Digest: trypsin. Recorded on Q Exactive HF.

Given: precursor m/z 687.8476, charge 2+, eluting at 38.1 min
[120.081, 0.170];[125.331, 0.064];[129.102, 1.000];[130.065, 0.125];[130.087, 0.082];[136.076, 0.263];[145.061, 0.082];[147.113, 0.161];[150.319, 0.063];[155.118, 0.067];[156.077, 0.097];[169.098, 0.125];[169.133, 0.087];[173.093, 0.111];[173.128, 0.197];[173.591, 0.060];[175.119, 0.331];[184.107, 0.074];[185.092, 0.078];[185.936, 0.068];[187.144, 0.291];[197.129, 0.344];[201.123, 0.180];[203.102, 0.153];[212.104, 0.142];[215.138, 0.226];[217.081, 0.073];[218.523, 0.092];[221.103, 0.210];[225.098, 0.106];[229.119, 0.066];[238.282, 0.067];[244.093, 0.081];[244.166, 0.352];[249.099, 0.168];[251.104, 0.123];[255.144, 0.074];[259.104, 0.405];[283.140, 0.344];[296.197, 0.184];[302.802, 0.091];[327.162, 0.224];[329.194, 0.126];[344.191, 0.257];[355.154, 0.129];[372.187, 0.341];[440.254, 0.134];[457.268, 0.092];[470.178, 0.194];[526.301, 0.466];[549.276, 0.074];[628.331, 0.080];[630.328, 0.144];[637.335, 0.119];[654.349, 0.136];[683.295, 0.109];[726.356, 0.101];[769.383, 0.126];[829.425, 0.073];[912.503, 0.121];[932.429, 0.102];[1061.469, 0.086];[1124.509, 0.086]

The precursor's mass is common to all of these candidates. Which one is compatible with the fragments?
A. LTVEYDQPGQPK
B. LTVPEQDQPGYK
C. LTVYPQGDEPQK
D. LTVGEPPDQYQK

A; LTVEYDQPGQPK. b and y ions matched to peaks: 8 for A, 3 for B, 3 for C and 3 for D.

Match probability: 0.99
Labelled peaks:
129.102  y1-18
130.087  y1-17
136.076  imm Y
147.113  y1
187.144  a2
197.129  b2-18
215.138  b2
244.166  y2
283.140  int(QPG)
296.197  b3-18
526.301  y5
637.335  y6-17
654.349  y6
769.383  y7
932.429  y8
1061.469  y9